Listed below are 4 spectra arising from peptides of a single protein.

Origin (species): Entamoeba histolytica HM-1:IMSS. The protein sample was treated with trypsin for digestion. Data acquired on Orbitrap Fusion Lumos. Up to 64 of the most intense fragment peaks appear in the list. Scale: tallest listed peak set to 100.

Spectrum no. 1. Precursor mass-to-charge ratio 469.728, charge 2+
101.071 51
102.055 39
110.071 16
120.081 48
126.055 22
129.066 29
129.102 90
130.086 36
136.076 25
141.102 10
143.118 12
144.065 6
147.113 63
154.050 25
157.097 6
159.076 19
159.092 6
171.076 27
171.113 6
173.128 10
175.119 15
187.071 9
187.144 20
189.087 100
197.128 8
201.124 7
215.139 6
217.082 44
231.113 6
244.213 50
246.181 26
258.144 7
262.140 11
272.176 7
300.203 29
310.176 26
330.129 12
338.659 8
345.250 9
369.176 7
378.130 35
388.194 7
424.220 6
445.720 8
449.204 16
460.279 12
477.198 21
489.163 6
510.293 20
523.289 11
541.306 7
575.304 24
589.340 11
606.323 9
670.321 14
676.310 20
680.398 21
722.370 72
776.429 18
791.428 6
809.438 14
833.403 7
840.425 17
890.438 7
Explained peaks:
mz,ion
147.11,y1
246.18,y2
345.25,y3
460.28,y4
575.30,y5
722.37,y6
217.08,b2
129.10,y1-H2O
130.09,y1-NH3
833.40,y7-H2O
189.09,a2
330.13,internal DDV
378.13,internal FDD
477.20,internal FDDV
102.06,Imm-E
120.08,Imm-F
Ranking:
1. SEFDDVVK, probability 99%

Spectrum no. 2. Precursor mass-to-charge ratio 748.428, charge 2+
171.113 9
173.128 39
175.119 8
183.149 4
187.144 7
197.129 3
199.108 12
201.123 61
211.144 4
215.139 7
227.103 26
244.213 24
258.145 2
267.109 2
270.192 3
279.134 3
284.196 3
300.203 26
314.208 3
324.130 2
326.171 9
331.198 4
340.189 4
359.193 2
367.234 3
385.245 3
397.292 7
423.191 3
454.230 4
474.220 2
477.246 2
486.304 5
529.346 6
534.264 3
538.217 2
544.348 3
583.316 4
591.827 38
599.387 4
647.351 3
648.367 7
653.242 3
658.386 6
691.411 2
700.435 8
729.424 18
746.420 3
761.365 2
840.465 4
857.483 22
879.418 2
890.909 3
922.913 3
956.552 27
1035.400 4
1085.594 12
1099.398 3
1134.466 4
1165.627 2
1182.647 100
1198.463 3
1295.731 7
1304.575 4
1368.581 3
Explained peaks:
mz,ion
175.12,y1
529.35,y4
658.39,y5
729.42,y6
857.48,y7
956.55,y8
1085.59,y9
1182.65,y10
591.83,y10 2+
1295.73,y11
648.37,y11 2+
201.12,b2
314.21,b3
270.19,y2-H2O
840.47,y7-NH3
1165.63,y10-NH3
583.32,y10-NH3 2+
173.13,a2
183.15,internal IP-CO
199.11,internal PE-CO
211.14,internal IP
227.10,internal PE
326.17,internal PEV
340.19,internal IPE
454.23,internal PEVQ
Ranking:
1. TVIPEVQAEQLLR, probability 99%

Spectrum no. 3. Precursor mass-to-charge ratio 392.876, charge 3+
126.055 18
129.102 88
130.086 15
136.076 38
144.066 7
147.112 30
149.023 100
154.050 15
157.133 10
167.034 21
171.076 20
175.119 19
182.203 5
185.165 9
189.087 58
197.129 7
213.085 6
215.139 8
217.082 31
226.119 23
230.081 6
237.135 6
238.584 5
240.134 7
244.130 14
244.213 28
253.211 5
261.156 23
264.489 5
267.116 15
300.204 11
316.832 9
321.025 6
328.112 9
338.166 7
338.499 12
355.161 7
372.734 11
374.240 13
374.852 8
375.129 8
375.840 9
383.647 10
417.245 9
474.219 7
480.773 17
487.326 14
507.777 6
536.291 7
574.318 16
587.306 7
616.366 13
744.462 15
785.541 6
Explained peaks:
mz,ion
147.11,y1
261.16,y2
374.24,y3
487.33,y4
616.37,y5
744.46,y6
372.73,y6 2+
480.77,y8 2+
217.08,b2
129.10,y1-H2O
130.09,y1-NH3
244.13,y2-NH3
536.29,y9-H2O 2+
189.09,a2
474.22,internal ETDK
Ranking:
1. SETDKEIINK, probability 99%

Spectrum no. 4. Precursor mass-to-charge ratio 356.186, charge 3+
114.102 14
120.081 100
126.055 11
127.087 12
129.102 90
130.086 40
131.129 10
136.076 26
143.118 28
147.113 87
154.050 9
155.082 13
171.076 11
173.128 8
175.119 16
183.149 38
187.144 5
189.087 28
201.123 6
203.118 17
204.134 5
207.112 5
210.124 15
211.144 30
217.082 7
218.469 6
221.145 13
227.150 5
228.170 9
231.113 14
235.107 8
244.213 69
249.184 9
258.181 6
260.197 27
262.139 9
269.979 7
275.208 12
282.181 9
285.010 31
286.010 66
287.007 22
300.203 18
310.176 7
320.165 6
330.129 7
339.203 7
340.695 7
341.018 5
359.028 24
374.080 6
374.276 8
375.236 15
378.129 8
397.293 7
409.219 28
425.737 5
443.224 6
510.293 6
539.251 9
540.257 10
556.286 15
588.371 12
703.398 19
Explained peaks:
mz,ion
147.11,y1
275.21,y2
374.28,y3
588.37,y5
703.40,y6
425.74,y7 2+
217.08,b2
129.10,y1-H2O
130.09,y1-NH3
258.18,y2-NH3
189.09,a2
330.13,internal DDV
378.13,internal FDD
120.08,Imm-F
Ranking:
1. SEFDDVVKK, probability 99%

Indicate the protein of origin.
Thioredoxin (EHI_017000, C4MAK2).

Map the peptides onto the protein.
SETDKEIINK (157-166), TVIPEVQAEQLLR (331-343), SEFDDVVK (344-351), SEFDDVVKK (344-352).

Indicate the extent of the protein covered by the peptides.
Coverage = 32/563 residues = 6%.